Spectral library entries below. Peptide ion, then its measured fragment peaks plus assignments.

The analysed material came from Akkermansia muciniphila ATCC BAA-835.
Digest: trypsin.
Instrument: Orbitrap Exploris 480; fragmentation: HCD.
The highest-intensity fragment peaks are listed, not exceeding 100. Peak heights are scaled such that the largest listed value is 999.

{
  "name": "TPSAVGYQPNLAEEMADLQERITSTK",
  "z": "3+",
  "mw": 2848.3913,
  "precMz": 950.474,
  "mzs": [101.071, 110.071, 113.728, 120.081, 129.102, 136.076, 147.112, 171.113, 173.128, 199.108, 201.124, 212.103, 238.119, 246.157, 248.161, 256.129, 268.129, 286.140, 321.156, 325.188, 327.204, 329.181, 335.193, 339.166, 349.149, 355.198, 357.177, 428.251, 436.239, 438.235, 448.219, 456.245, 495.255, 508.247, 513.264, 525.268, 538.309, 564.790, 600.308, 648.331, 654.308, 658.321, 676.330, 693.353, 696.862, 703.338, 705.429, 761.383, 767.913, 768.415, 786.378, 804.388, 826.407, 831.460, 834.461, 861.429, 909.412, 916.791, 918.955, 930.007, 930.495, 932.463, 944.468, 946.464, 946.714, 962.527, 971.415, 975.497, 987.504, 1003.532, 1014.522, 1015.011, 1015.493, 1016.524, 1023.515, 1024.990, 1075.611, 1078.560, 1079.035, 1087.549, 1116.564, 1169.077, 1181.642, 1188.590, 1189.077, 1190.631, 1197.588, 1238.615, 1247.120, 1248.589, 1259.145, 1261.668, 1282.641, 1326.159, 1392.732, 1393.713, 1521.754, 1522.727, 1650.801, 1721.807],
  "intensities": [52, 33, 36, 61, 119, 69, 42, 174, 48, 165, 38, 69, 65, 51, 44, 94, 81, 92, 43, 49, 55, 49, 72, 188, 42, 99, 359, 178, 60, 123, 34, 280, 72, 41, 62, 37, 73, 59, 32, 49, 37, 64, 75, 45, 33, 48, 46, 37, 39, 42, 66, 192, 42, 37, 52, 56, 35, 103, 33, 37, 48, 38, 90, 42, 48, 65, 40, 57, 37, 50, 56, 78, 111, 38, 999, 72, 115, 103, 300, 165, 41, 183, 46, 48, 89, 104, 835, 46, 280, 46, 67, 116, 95, 169, 62, 39, 52, 39, 56, 41],
  "annotation": ["immonium Q", "", "", "", "y1-H2O", "immonium Y", "y1", "a2", "", "b2", "", "internal PN", "internal PSA-H2O", "", "y2", "internal PSA", "b3-H2O", "b3", "", "internal PNL", "", "a4", "y3", "b4-H2O", "internal GYQ", "internal PSAV", "b4", "a5", "y4", "b5-H2O", "internal VGYQ", "b5", "b6-H2O", "", "b6", "internal PNLAE", "y9^2", "", "", "a7", "internal PNLAEE", "b7-H2O", "b7", "", "y12^2", "", "y6", "y13^2", "", "", "b8-H2O", "b8", "", "", "y7", "y15^2", "", "y25^3", "", "", "", "", "precursor-H2O^3", "", "", "y8", "", "", "", "", "y18-H2O^2", "y18-NH3^2", "b10", "", "y18^2", "", "y9", "", "y19-NH3^2", "y19^2", "", "y20^2", "", "y21-H2O^2", "y21-NH3^2", "y10", "y21^2", "y22-NH3^2", "y22^2", "", "", "y11", "y23^2", "y24^2", "y12", "", "y13", "", "y14", ""]
}
Match confidence: 99%

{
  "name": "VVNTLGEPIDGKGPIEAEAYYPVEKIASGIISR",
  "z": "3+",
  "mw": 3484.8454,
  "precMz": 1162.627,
  "mzs": [129.185, 129.222, 129.259, 136.075, 154.201, 171.149, 175.118, 199.144, 216.098, 297.154, 311.172, 313.187, 315.165, 326.170, 329.182, 369.215, 396.223, 397.216, 410.240, 414.235, 428.251, 454.268, 499.324, 509.308, 510.302, 511.288, 515.246, 527.319, 545.340, 566.328, 567.321, 568.312, 584.338, 597.290, 614.315, 632.372, 635.380, 668.358, 685.388, 695.372, 696.359, 703.410, 713.384, 716.909, 798.443, 810.432, 816.494, 833.959, 896.465, 898.481, 907.490, 910.473, 925.165, 933.993, 944.594, 945.992, 968.494, 978.516, 987.211, 987.521, 987.833, 1024.882, 1025.495, 1027.528, 1028.017, 1038.544, 1058.558, 1073.632, 1091.561, 1096.578, 1103.591, 1107.578, 1109.577, 1129.931, 1132.106, 1133.079, 1153.580, 1156.612, 1172.693, 1178.606, 1196.155, 1224.659, 1226.146, 1269.751, 1282.175, 1283.156, 1341.665, 1364.679, 1378.240, 1387.245, 1392.716, 1432.810, 1451.767, 1480.274, 1504.726, 1536.811, 1587.843, 1595.877, 1644.864, 1666.883],
  "intensities": [56, 97, 73, 75, 40, 106, 50, 109, 88, 40, 44, 144, 47, 73, 44, 46, 175, 41, 76, 300, 98, 45, 98, 194, 58, 132, 77, 173, 60, 55, 62, 43, 74, 66, 91, 94, 559, 48, 51, 131, 288, 222, 242, 224, 87, 43, 203, 90, 47, 42, 50, 62, 125, 47, 143, 127, 58, 63, 59, 145, 69, 42, 66, 74, 58, 44, 49, 116, 39, 148, 43, 85, 58, 84, 176, 78, 44, 106, 66, 119, 44, 386, 53, 999, 106, 103, 80, 40, 56, 948, 42, 203, 68, 518, 68, 82, 56, 81, 54, 41],
  "annotation": ["", "", "", "immonium Y", "", "a2", "y1", "b2", "internal NT", "internal VNT-H2O", "internal NTL-H2O", "b3", "internal VNT", "internal PID", "internal NTL", "", "b4-H2O", "", "", "b4", "internal VNTL", "internal PVEK", "a5", "b5-H2O", "", "internal PIDGK", "", "b5", "y5", "b6-H2O", "", "internal PIDGKG", "b6", "", "", "y6", "y12^2", "", "a7", "b7-H2O", "b7-NH3", "y7", "b7", "y13^2", "y14^2", "b8", "y8", "y15^2", "", "y16^2", "", "b18^2", "", "y17^2", "y9", "b19^2", "", "", "", "", "", "", "", "b20^2", "", "b10", "y30^3", "y10", "", "y31^3", "y20^2", "", "", "", "y21^2", "", "", "precursor-H2O^3", "y11", "", "y22^2", "y23^2", "", "y12", "y24^2", "", "", "", "y26-H2O^2", "y26^2", "", "y13", "y27^2", "y28^2", "", "y29^2", "", "y14", "", ""]
}
Match confidence: 99%

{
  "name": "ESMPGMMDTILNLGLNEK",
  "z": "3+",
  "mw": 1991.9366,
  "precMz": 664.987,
  "mzs": [101.071, 102.055, 104.053, 110.071, 115.086, 120.081, 129.102, 136.075, 144.066, 147.113, 155.082, 183.113, 199.072, 199.181, 200.139, 201.123, 215.138, 217.082, 226.119, 227.177, 228.135, 233.128, 261.123, 285.153, 286.122, 288.856, 312.100, 330.111, 390.199, 414.193, 417.160, 440.214, 456.767, 484.187, 486.174, 496.794, 503.282, 511.955, 514.268, 523.265, 532.189, 532.290, 533.178, 542.292, 559.261, 560.302, 615.233, 616.225, 633.237, 646.362, 650.359, 651.358, 656.356, 659.023, 659.366, 673.389, 690.367, 724.400, 728.313, 738.909, 764.446, 767.427, 770.402, 787.433, 798.401, 814.918, 817.949, 823.923, 867.471, 883.484, 900.514, 911.499, 936.483, 962.357, 980.339, 1013.592, 1083.615, 1102.599, 1229.671, 1493.729],
  "intensities": [82, 128, 465, 204, 69, 249, 492, 92, 73, 72, 173, 80, 261, 99, 106, 75, 73, 115, 70, 79, 236, 158, 157, 113, 122, 65, 94, 178, 283, 79, 117, 367, 91, 140, 86, 73, 106, 74, 170, 69, 398, 90, 72, 66, 72, 999, 365, 100, 298, 77, 113, 209, 74, 81, 95, 434, 145, 213, 103, 146, 112, 254, 222, 915, 91, 92, 146, 88, 122, 144, 739, 124, 93, 159, 111, 91, 98, 101, 90, 88],
  "annotation": ["", "a1", "immonium M", "", "", "", "y1-H2O", "", "", "y1", "internal PG", "", "b2-H2O", "internal IL-CO", "internal LN-CO", "", "internal TI", "b2", "", "internal IL", "internal LN", "", "", "", "internal MPG", "", "", "b3-H2O", "y3", "", "internal MPGM", "", "", "b5-H2O", "", "", "y4", "", "", "", "internal PGMMD", "", "", "y5-H2O", "", "y5", "b6-H2O", "", "b6", "", "", "", "y6-NH3", "", "", "y6", "", "", "", "", "", "", "y7-NH3", "y7", "", "", "", "", "", "y8-NH3", "y8", "", "", "", "", "y9", "", "", "y11", ""]
}
Match confidence: 99%

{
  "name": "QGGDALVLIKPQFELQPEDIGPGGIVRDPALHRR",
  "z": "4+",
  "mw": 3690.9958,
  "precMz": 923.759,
  "mzs": [101.071, 129.102, 175.119, 186.088, 226.118, 340.126, 341.108, 358.137, 375.230, 384.153, 411.162, 412.146, 414.199, 429.173, 497.236, 514.260, 524.245, 525.231, 538.649, 542.254, 600.294, 623.308, 624.301, 630.326, 641.324, 652.358, 689.047, 689.372, 690.889, 691.393, 722.419, 733.065, 736.401, 737.388, 743.402, 749.453, 750.929, 754.416, 807.472, 844.059, 844.374, 849.487, 850.477, 856.486, 864.988, 865.973, 867.492, 871.470, 894.471, 899.807, 900.155, 906.412, 914.962, 915.240, 915.459, 915.933, 917.437, 919.255, 919.504, 919.755, 929.010, 929.501, 936.840, 942.510, 969.037, 969.534, 970.014, 978.031, 980.219, 980.540, 981.187, 998.025, 1012.264, 1012.553, 1017.904, 1033.554, 1034.039, 1042.066, 1043.050, 1050.925, 1054.543, 1076.974, 1088.618, 1097.635, 1098.622, 1099.097, 1112.299, 1116.582, 1152.613, 1155.012, 1155.550, 1156.083, 1169.638, 1188.647, 1188.990, 1206.617, 1207.599, 1265.580, 1340.711, 1349.217],
  "intensities": [96, 186, 218, 43, 40, 60, 129, 56, 310, 39, 40, 334, 47, 64, 46, 44, 40, 242, 45, 80, 45, 61, 169, 60, 90, 297, 39, 78, 65, 81, 68, 40, 64, 90, 105, 251, 102, 66, 227, 96, 50, 71, 72, 82, 103, 65, 62, 110, 47, 172, 232, 48, 162, 93, 232, 102, 82, 303, 778, 820, 39, 71, 39, 158, 59, 131, 80, 999, 124, 158, 48, 49, 43, 51, 272, 75, 55, 112, 46, 276, 64, 53, 113, 83, 102, 81, 75, 41, 42, 48, 56, 39, 42, 51, 122, 104, 41, 92, 48, 195],
  "annotation": ["a1", "", "y1", "b2", "internal PQ", "b4-H2O", "b4-NH3", "b4", "y6^2", "", "b5-H2O", "b5-NH3", "", "b5", "", "a6", "b6-H2O", "b6-NH3", "y15^3", "b6", "", "b7-H2O", "b7-NH3", "", "b7", "y18^3", "", "", "", "", "y13^2", "", "b8-H2O", "b8-NH3", "", "y6", "y14^2", "b8", "y15^2", "", "", "b9-H2O", "b9-NH3", "", "y16^2", "", "b9", "", "", "y24^3", "", "", "", "", "", "", "", "precursor-H2O^4", "precursor-NH3^4", "precursor-NH3^4 13C", "", "y17^2", "", "y25^3", "y18-H2O^2", "y18-H2O^2 13C", "", "y18^2", "y26^3", "", "", "", "", "", "y27^3", "y19-NH3^2", "", "y19^2", "", "y28^3", "", "", "y29^3", "", "", "", "y30^3", "b21-NH3^2", "", "", "", "", "y32^3", "y33^3", "y33^3 13C", "", "", "", "y24-NH3^2", "y24^2"]
}
Match confidence: 99%